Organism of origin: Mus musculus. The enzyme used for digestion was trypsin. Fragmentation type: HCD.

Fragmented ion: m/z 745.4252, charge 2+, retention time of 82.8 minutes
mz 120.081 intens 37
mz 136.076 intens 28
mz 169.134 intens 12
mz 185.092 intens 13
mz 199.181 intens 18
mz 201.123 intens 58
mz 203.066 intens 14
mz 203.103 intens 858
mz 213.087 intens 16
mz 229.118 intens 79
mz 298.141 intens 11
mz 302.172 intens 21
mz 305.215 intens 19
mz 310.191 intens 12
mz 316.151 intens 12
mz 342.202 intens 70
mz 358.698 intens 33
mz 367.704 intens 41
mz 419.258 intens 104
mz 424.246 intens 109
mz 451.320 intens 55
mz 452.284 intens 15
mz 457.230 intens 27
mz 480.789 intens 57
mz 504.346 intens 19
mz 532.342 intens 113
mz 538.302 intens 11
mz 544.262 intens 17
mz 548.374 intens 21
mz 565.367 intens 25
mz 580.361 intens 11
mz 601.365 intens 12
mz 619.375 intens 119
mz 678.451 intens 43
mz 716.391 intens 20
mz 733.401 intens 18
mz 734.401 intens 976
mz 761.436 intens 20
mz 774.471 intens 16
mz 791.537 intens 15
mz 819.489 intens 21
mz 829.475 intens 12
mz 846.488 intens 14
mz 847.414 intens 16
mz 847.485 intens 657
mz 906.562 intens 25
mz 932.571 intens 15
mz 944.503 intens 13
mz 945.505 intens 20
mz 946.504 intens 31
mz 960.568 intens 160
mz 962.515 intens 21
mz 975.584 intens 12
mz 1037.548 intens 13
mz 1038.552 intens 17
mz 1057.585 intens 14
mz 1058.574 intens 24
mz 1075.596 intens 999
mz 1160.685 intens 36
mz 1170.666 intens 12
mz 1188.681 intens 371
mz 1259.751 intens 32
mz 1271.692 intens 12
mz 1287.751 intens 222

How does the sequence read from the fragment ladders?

The precursor ion at m/z 745.4252 carries charge 2+, so its neutral mass is 1488.836 Da.

b ladder as read from the N-terminus, with a proton (1.007) as the base:
b1 419.258: +418.251 = N with the terminal +304.21
b2 532.342: +113.084 = L/I
b3 619.375: +87.033 = S
b4 734.401: +115.026 = D
b5 847.485: +113.084 = L/I
b6 960.568: +113.083 = L/I
b7 1075.596: +115.028 = D
b8 1188.681: +113.085 = L/I
b9 1287.751: +99.070 = V
From the last b ion to the whole peptide (MH+, less water): 184.08 = a gap, perhaps P + S

Combined: [TMTpro]-NLSDLLDLV[184.08]. These steps give only the mass of each gap. Read L as L or I.

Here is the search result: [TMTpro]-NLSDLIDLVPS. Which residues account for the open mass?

184.08 = PS (calculated 184.085)
The peptide's calculated mass is 1488.836 Da.

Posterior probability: 99%
Explained peaks: y2 = 203.10, y3 = 302.17, b1 = 419.26, b2 = 532.34, b3 = 619.38, b4 = 734.40, b5 = 847.49, b6 = 960.57, b7 = 1075.60, b8 = 1188.68, b9 = 1287.75, y2-H2O = 185.09, b3-H2O = 601.37, b4-H2O = 716.39, b5-H2O = 829.48, b7-H2O = 1057.59, b7-NH3 = 1058.57, b8-H2O = 1170.67, a2 = 504.35, a5 = 819.49, a6 = 932.57, a8 = 1160.69, a9 = 1259.75, int. LS = 201.12, int. SD = 203.07, int. DL = 229.12, int. LSD-H2O = 298.14, int. LSD = 316.15, int. DLI = 342.20, int. DLID = 457.23, intact tag = 305.22